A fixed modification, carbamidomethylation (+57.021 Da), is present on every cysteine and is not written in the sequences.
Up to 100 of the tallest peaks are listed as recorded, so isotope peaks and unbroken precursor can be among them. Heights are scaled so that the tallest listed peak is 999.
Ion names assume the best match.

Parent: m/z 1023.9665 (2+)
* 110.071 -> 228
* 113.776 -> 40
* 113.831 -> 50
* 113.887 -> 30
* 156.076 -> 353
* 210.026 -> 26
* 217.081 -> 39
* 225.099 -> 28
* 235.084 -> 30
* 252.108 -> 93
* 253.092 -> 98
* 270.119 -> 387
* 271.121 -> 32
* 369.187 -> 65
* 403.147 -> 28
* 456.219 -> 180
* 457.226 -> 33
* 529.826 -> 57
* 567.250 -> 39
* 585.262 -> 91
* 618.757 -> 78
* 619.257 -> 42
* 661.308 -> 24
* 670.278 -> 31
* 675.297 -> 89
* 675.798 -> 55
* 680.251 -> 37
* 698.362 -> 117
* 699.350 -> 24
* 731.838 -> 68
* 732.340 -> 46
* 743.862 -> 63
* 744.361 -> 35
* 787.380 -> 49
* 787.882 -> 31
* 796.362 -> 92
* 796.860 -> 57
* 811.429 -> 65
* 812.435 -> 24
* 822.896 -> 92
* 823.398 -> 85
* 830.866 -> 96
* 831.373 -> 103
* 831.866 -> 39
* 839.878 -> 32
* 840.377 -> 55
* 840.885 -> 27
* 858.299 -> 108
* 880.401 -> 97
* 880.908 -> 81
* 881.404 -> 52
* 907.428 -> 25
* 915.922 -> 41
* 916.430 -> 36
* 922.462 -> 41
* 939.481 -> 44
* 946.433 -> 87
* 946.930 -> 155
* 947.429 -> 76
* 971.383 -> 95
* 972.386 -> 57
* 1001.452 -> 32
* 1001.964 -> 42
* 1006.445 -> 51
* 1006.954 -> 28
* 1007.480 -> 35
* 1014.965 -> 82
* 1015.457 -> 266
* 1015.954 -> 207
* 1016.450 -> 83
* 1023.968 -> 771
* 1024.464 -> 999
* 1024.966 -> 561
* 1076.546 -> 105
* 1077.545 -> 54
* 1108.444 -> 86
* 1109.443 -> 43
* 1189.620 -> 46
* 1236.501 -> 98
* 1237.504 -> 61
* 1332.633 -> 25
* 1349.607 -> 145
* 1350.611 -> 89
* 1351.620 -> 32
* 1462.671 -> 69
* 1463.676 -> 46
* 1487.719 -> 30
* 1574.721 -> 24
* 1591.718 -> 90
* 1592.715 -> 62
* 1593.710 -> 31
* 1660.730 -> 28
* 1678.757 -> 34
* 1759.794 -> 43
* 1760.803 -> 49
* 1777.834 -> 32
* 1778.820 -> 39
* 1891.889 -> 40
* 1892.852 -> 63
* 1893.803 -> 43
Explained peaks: 110.071 Imm-H; 156.076 y1; 217.081 b2; 225.099 int(SH); 252.108 y2-H2O; 253.092 y2-NH3; 270.119 y2; 271.121 y2 M+1; 369.187 y3; 403.147 b4; 456.219 y4; 457.226 y4 M+1; 567.250 y5-H2O; 585.262 y5; 618.757 b11^2+; 619.257 b11^2+ M+1; 675.297 b12^2+; 675.798 b12^2+ M+1; 680.251 b7-H2O; 731.838 b13^2+; 732.340 b13^2+ M+1; 743.862 y12^2+; 744.361 y12^2+ M+1; 787.380 y13^2+; 787.882 y13^2+ M+1; 796.362 b14^2+; 796.860 b14^2+ M+1; 811.429 y7; 812.435 y7 M+1; 822.896 y14^2+; 823.398 y14^2+ M+1; 830.866 b15-H2O^2+; 831.373 b15-H2O^2+ M+1; 839.878 b15^2+; 840.377 b15^2+ M+1; 840.885 b15^2+ M+2; 858.299 b8; 880.401 y15^2+; 880.908 y15^2+ M+1; 881.404 y15^2+ M+2; 907.428 y16-NH3^2+; 915.922 y16^2+; 916.430 y16^2+ M+1; 922.462 y8-NH3; 939.481 y8; 946.433 b17^2+; 946.930 b17^2+ M+1; 947.429 b17^2+ M+2; 971.383 b9; 972.386 b9 M+1; 1014.965 p-H2O^2+; 1015.457 p-NH3^2+; 1015.954 p-NH3^2+ M+1; 1016.450 p-NH3^2+ M+2; 1023.968 p^2+; 1024.464 p^2+ M+1; 1024.966 p^2+ M+2; 1076.546 y9; 1077.545 y9 M+1; 1108.444 b10; 1109.443 b10 M+1; 1189.620 y10; 1236.501 b11; 1237.504 b11 M+1; 1332.633 y11-NH3; 1349.607 b12; 1350.611 b12 M+1; 1351.620 b12 M+2; 1462.671 b13; 1463.676 b13 M+1; 1591.718 b14; 1592.715 b14 M+1; 1593.710 b14 M+2; 1660.730 b15-H2O; 1678.757 b15; 1759.794 y15; 1760.803 y15 M+1; 1777.834 b16
Match: SEADASHCIHQILESVNH (near certain, 99%)
Chemical formula: C84H131N27O31S; Theoretical neutral mass: 2045.9225 Da; Precursor mass error: -2.0 ppm; Share of listed intensity explained: 90%; Bond coverage: 15 of 17; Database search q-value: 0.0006; Protein match: Calcium/calmodulin-dependent protein kinase type II subunit gamma (CAMK2G, Q13555)

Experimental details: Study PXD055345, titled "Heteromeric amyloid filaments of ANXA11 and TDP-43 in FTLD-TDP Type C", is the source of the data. The specimen is from Homo sapiens. The sample: material: prefrontal cortex, sarkosyl-insoluble filament extract; clinical group: FTLD-TDP type C; extract: sarkosyl-insoluble, chymotrypsin digest; fraction: 4. Cleaved with chymotrypsin. These are HCD spectra acquired on Q Exactive Plus.